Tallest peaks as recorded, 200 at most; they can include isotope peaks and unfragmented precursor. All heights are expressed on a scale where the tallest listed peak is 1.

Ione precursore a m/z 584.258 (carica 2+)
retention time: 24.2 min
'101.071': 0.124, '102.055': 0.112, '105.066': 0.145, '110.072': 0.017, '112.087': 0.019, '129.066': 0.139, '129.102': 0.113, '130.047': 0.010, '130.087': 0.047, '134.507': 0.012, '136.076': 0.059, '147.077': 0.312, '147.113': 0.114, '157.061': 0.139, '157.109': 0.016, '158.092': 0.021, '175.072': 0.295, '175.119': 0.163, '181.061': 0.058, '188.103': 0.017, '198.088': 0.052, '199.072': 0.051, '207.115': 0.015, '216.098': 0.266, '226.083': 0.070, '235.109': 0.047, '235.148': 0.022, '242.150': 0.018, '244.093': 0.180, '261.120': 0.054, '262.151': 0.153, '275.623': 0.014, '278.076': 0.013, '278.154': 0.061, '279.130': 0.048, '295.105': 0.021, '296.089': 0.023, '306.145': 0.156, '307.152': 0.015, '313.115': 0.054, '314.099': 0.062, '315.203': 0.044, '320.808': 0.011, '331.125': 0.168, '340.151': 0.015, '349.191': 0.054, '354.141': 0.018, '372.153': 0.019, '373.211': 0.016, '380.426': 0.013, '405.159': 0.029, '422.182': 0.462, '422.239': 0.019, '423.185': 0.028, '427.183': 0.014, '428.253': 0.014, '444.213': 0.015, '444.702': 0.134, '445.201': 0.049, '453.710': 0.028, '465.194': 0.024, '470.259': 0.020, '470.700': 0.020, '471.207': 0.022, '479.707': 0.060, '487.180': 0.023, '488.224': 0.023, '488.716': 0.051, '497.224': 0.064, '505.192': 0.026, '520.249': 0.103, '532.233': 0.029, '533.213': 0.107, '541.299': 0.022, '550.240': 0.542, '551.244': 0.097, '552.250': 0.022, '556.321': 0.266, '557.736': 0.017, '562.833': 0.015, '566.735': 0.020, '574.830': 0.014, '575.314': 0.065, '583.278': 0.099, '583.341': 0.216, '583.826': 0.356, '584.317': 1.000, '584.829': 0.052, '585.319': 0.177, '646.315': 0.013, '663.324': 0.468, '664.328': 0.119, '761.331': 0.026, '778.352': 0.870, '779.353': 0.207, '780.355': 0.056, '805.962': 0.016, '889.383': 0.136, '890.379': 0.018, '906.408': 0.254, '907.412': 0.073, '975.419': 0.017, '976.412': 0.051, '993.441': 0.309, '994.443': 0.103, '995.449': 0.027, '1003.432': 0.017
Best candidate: SSSQDLQC(cam)SR
Estimated confidence: 99%
Explained intensity: 60%
Backbone bonds with an ion: 8 of 9
Protein: Ephrin type-A receptor 7 (EPHA7, Q15375)
Residues: 286-295
Protein's organism: Homo sapiens
Precursor neutral mass: 1166.501 Da
Residues whose order the peaks leave open: none
Identified fragments: imm. Q at 101.071; imm. R-NH3 at 112.087; a2 at 147.077; b2-H2O at 157.061; y1-H2O at 157.109; y1-NH3 at 158.092; b2 at 175.072; y1 at 175.119; internal SQ-CO at 188.103; internal SQ-H2O at 198.088; internal SQ at 216.098; internal LQ at 242.150; b3-H2O at 244.093; y2 at 262.151; internal SQD-H2O at 313.115; internal SQD at 331.125; b4-H2O at 372.153; y3-NH3 at 405.159; y3 at 422.182; y3 M+1 at 423.185; internal SQDL at 444.213; y7-H2O++ at 444.702; y7-H2O++ M+1 at 445.201; y7++ at 453.710; b5-H2O at 487.180; y8-H2O++ at 488.224; y8-NH3++ at 488.716; y8++ at 497.224; b5 at 505.192; y4-H2O at 532.233; y4-NH3 at 533.213; y4 at 550.240; y4 M+1 at 551.244; y4 M+2 at 552.250; y5 at 663.324; y5 M+1 at 664.328; y6-NH3 at 761.331; y6 at 778.352; y6 M+1 at 779.353; y6 M+2 at 780.355; y7-NH3 at 889.383; y7-NH3 M+1 at 890.379; y7 at 906.408; y7 M+1 at 907.412; y8-NH3 at 976.412; y8 at 993.441; y8 M+1 at 994.443; y8 M+2 at 995.449

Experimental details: Sample species: Homo sapiens. The sample: material: cell line; strain: TOV112D. Digested with trypsin. Acquired with HCD fragmentation.